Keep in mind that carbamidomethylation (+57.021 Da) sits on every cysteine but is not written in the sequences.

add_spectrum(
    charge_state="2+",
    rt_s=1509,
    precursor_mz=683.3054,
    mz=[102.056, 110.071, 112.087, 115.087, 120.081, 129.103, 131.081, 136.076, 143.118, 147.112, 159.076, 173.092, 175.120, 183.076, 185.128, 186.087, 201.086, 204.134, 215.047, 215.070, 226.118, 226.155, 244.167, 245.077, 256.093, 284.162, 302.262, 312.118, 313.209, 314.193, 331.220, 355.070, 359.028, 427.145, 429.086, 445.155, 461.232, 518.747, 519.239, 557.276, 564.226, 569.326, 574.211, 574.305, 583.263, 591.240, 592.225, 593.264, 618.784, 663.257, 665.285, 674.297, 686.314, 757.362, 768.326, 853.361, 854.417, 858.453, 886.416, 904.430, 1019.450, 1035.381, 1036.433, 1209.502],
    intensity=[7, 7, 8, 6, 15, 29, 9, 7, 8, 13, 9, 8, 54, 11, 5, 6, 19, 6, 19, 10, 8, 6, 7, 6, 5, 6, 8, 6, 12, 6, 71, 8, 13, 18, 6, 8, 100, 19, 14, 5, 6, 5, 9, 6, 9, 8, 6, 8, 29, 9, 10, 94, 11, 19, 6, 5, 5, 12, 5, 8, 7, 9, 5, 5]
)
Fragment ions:
m/z 102.056: a1
m/z 112.087: R-NH3 immonium
m/z 120.081: F immonium
m/z 173.092: a2
m/z 175.120: y1
m/z 183.076: b2-H2O
m/z 201.086: b2
m/z 245.077: ED internal
m/z 312.118: b3-H2O
m/z 313.209: y2-H2O
m/z 314.193: y2-NH3
m/z 331.220: y2
m/z 427.145: b4-H2O
m/z 445.155: b4
m/z 461.232: y7++
m/z 518.747: y8++
m/z 557.276: y4-NH3
m/z 564.226: a5
m/z 574.211: b5-H2O
m/z 574.305: y4
m/z 583.263: y9++
m/z 592.225: b5
m/z 618.784: y10++
m/z 663.257: b6
m/z 674.297: parent-H2O++
m/z 686.314: y5-NH3
m/z 757.362: y6-NH3
m/z 904.430: y7-NH3
m/z 1019.450: y8-NH3
m/z 1035.381: b9
Call: EAEDFAEQDRR, confident
Elemental formula: C55H84N18O23 | Calculated mass: 1364.5957 Da | Intensity explained: 67% | Protein's organism: Ectocarpus siliculosus | Measured neutral mass: 1364.596 Da

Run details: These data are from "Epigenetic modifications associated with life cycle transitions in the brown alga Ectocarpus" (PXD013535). The sample was obtained from Ectocarpus siliculosus. The sample: strain: Ec32; material: histones from isolated nuclei; extract: acid-extracted histones, SDS-PAGE gel band, protease digest. enzyme=trypsin. MS/MS on Q Exactive HF-X, fragmentation by HCD.